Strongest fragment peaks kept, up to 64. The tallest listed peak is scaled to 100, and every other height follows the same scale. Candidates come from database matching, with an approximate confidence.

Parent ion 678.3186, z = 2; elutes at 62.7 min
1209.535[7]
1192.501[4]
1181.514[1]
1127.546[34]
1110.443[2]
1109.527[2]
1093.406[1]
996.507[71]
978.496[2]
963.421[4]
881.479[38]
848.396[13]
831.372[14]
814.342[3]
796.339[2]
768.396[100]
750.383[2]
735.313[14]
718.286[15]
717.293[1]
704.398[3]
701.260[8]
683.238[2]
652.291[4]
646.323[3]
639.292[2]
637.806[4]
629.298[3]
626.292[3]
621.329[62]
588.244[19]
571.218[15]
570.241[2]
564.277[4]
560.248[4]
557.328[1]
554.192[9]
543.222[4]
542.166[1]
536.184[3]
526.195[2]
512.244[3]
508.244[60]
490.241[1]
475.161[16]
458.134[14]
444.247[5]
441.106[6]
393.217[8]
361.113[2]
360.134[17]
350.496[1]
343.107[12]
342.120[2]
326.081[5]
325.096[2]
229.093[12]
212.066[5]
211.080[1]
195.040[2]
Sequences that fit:
1. NNMDLFIDM(+15.99)VK: 0.99
Chemical formula: C58H94N14O19S2; Calculated mass: 1354.6261 Da; Precursor mass error: -2.6 ppm; Matched intensity: 88%; Cleavages seen: 8 of 10; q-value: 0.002; Source protein: Serine-repeat antigen protein 6 (SERA6, Q9TY96); Position in protein: 761-771; Precursor neutral mass: 1354.623 Da; Order not fixed by the main ion series: M9-V10
Ion assignments: 211.08 [b2-18], 212.07 [b2-17], 229.09 [b2], 342.12 [b3-18], 343.11 [b3-17], 360.13 [b3], 393.22 [y3], 444.25 [y4-64], 458.13 [b4-17], 475.16 [b4], 508.24 [y4], 557.33 [y5-64], 560.25 [a5], 564.28 [y9^2+], 571.22 [b5-17], 588.24 [b5], 621.33 [y5], 646.32 [precursor-64^2+], 704.40 [y6-64], 718.29 [b6-17], 735.31 [b6], 750.38 [y6-18], 768.40 [y6], 831.37 [b7-17], 848.40 [b7], 881.48 [y7], 963.42 [b8], 978.50 [y8-18], 996.51 [y8], 1109.53 [y9-18], 1127.55 [y9], 1192.50 [b10-17], 1209.54 [b10]

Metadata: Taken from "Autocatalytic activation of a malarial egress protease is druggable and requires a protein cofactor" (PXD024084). Source species: Plasmodium falciparum 3D7. Proteins were subjected to digestion with trypsin. MS/MS on Orbitrap Fusion Lumos, fragmentation by CID.